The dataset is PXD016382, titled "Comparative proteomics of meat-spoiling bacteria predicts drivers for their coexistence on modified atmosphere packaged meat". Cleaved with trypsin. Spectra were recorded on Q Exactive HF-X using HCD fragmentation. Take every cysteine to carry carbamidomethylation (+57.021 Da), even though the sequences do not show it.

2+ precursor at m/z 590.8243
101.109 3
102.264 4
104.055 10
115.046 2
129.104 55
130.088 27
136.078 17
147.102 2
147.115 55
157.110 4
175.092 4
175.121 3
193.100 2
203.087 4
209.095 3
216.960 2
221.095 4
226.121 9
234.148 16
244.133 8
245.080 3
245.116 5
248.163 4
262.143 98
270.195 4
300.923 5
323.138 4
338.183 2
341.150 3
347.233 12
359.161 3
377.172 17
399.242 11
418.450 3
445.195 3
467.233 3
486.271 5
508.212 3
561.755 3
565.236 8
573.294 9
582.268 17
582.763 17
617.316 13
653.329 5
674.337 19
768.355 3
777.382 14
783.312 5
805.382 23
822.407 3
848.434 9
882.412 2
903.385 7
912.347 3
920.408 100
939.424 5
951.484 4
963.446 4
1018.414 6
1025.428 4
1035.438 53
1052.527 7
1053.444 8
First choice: KTGTVTMDVTK
Chance of being right: 75%
What each peak is:
m/z 101.109: a_1
m/z 104.055: immonium M
m/z 129.104: y_1-H2O
m/z 130.088: y_1-NH3
m/z 147.115: y_1
m/z 248.163: y_2
m/z 347.233: y_3
m/z 467.233: b_9^2
m/z 951.484: y_9
m/z 1052.527: y_10